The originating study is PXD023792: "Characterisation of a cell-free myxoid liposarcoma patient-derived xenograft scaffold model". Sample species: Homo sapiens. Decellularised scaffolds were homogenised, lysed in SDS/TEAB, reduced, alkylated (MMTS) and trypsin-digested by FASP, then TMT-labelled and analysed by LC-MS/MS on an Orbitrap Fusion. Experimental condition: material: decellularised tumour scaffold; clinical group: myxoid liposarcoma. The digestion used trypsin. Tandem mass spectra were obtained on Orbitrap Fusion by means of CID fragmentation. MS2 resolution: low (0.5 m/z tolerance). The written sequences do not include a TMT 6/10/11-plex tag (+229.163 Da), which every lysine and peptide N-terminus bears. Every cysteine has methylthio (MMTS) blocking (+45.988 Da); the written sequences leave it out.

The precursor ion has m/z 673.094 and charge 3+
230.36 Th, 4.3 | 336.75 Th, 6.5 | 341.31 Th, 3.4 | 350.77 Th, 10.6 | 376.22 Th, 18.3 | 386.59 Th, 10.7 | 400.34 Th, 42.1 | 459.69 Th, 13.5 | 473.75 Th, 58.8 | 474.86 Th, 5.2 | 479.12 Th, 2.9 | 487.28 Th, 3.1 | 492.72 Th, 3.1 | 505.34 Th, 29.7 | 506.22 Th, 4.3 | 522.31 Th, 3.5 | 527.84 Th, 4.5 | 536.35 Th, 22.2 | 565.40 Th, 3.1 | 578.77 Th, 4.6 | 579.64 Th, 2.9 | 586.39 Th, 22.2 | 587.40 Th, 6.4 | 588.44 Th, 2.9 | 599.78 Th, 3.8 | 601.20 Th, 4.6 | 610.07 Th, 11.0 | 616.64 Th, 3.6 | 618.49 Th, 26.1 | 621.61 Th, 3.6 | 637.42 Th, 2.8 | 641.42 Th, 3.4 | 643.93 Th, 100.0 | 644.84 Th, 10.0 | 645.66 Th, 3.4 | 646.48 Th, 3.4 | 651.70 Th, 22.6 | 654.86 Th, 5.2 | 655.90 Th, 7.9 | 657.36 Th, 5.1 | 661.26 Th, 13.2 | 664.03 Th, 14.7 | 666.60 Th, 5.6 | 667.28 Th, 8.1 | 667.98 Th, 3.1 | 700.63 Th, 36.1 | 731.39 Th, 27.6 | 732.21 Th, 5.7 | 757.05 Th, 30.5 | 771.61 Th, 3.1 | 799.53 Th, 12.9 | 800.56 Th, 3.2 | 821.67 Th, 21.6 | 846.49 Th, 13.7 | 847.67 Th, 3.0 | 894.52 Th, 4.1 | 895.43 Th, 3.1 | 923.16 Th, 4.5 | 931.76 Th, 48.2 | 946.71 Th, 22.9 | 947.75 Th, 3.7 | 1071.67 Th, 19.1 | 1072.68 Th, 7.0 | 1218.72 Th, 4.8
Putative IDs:
  KLVFPQDLLEK (99%)
Modifications: only the fixed ones
Share of listed intensity explained: 70%
Cleavages seen: 9 of 10
Protein: Signal peptide peptidase (HM13, Q8TCT9)
Protein positions: 241-251
Annotated peaks: 350.77 b2^2+ | 376.22 y1 | 400.34 b3^2+ | 473.75 b4^2+ | 487.28 y2-H2O | 505.34 y2 | 506.22 y2 M+1 | 522.31 b5^2+ | 536.35 y7^2+ | 586.39 b6^2+ | 610.07 y8^2+ | 618.49 y3 | 643.93 b7^2+ | 667.28 precursor-H2O^3+ | 700.63 b2 or b8^2+ | 731.39 y4 | 732.21 y4 M+1 | 757.05 b9^2+ | 771.61 a3 | 799.53 b3 | 800.56 b3 M+1 | 821.67 b10^2+ | 846.49 y5 | 847.67 y5 M+1 | 946.71 b4 | 947.75 b4 M+1 | 1071.67 y7 | 1072.68 y7 M+1 | 1218.72 y8